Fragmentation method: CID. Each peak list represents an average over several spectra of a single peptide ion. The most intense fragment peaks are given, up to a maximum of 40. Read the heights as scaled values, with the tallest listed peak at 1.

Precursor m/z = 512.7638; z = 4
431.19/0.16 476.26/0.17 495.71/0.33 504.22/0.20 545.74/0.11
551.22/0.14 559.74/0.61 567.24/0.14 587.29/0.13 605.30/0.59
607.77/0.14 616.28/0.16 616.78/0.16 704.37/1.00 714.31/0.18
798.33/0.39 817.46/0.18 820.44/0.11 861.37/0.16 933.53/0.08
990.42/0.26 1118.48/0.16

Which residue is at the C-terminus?
Lysine, i.e. K.

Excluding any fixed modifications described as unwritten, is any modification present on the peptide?
No reportable modification.

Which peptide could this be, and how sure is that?
KEDHGFFEQLLVESLEK
Certainty: almost certain, 99%

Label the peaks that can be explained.
704.37 is y6, 559.74 is b9++, 605.30 is y5, 495.71 is b8++, 990.42 is b8, 714.31 is b6, 817.46 is y7, 476.26 is y4, 616.78 is b10++ isotope, 431.19 is b7++, 616.28 is b10++, 861.37 is b7, 1118.48 is b9, 551.22 is b9-NH3++, 607.77 is b10-NH3++, 567.24 is b5, 587.29 is y5-H2O